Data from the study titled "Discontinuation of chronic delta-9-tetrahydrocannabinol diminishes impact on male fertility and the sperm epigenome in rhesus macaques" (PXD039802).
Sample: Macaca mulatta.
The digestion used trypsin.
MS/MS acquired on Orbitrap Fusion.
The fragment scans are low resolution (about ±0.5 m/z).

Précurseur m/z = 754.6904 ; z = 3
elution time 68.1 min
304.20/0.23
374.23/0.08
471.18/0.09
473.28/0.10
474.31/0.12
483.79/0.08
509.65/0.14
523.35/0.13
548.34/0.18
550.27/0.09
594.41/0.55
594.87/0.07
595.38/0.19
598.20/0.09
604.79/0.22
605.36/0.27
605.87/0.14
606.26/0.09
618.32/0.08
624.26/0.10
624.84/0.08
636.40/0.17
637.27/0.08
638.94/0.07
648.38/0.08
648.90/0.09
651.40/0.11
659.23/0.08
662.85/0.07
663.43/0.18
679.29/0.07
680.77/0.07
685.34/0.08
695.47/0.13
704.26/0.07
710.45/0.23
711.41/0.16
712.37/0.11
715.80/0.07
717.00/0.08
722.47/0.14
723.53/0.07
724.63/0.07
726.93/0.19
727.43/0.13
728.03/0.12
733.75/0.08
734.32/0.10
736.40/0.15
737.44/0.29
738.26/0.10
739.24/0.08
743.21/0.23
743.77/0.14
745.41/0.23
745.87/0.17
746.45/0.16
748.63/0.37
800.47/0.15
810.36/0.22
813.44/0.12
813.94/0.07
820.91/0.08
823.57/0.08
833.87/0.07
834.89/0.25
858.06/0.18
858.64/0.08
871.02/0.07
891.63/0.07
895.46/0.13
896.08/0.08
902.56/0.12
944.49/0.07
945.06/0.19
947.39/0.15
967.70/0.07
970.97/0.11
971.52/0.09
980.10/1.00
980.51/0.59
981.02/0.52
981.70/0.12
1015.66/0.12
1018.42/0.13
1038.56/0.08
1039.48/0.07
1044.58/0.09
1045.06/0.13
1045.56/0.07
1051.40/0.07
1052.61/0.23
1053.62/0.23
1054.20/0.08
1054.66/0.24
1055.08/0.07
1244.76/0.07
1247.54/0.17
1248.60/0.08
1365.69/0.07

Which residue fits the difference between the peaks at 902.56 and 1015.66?
The step is 113.10; leucine or isoleucine (L/I) has residue mass 113.08 and matches it.

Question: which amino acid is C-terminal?
Arginine (R)

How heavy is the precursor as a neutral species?
Taking the proton mass 1.00728 off the m/z and then multiplying by 3 gives 2261.049 Da.

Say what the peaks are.
y2 = 304.20, y7^2+ = 474.31, b2 = 523.35, y4 = 548.34, b3 = 594.41, y11^2+ = 624.26, y5 or a4 = 663.43, y12^2+ = 680.77, b13^2+ = 726.93, b14^2+ = 800.47, y6 = 810.36, y16^2+ = 834.89, b15^2+ = 858.06, b7 = 902.56, y7 = 947.39, b17-H2O^2+ = 970.97, b17^2+ = 980.10, b8 = 1015.66, y8 = 1018.42, b18^2+ = 1044.58, b9-H2O = 1054.66, b11 = 1244.76, y11 = 1247.54, y11 iso1 = 1248.60

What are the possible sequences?
#1 (tmtpro)-AFAPGPGLGGDAHFDEDER 90%